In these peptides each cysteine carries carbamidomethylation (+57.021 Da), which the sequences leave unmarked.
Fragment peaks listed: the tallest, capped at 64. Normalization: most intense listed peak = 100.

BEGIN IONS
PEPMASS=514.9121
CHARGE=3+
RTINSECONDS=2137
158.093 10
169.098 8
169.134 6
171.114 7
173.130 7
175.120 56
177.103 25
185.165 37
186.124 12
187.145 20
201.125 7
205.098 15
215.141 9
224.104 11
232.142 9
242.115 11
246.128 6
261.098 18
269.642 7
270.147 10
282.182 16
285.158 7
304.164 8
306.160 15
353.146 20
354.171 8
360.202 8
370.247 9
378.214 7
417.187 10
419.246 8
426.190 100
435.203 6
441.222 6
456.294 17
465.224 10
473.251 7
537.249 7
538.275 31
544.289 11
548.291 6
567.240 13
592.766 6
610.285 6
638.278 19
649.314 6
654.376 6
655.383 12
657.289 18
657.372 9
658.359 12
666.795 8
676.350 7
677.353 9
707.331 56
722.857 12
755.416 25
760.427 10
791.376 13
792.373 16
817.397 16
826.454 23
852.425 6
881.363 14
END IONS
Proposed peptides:
  VLEEGSHDQLMER (99%)
PTMs: none
Chemical formula: C63H103N19O24S
Calculated monoisotopic mass: 1541.7144 Da
Explained intensity: 19%
Cleavages seen: 6 of 12
Protein: Uncharacterized protein (CHLRE_13g604150v5, A0A2K3D1B2)
Species: Chlamydomonas reinhardtii
Precursor neutral mass: 1541.714 Da
Order not shown by the fragments: V1-H7
Fragment annotation: 175.120 (y1 +R); 304.164 (y2 +E); 435.203 (y3 +M); 548.291 (y4 +L); 676.350 (y5 +Q); 791.376 (y6 +D); 158.093 (y1-NH3); 417.187 (y3-H2O); 592.766 (y10-NH3^2+); 657.289 (y11-NH3^2+); 185.165 (a2)

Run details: The origin of the sample is Chlamydomonas reinhardtii. Digestion: trypsin. Data acquired on Orbitrap Exploris 480.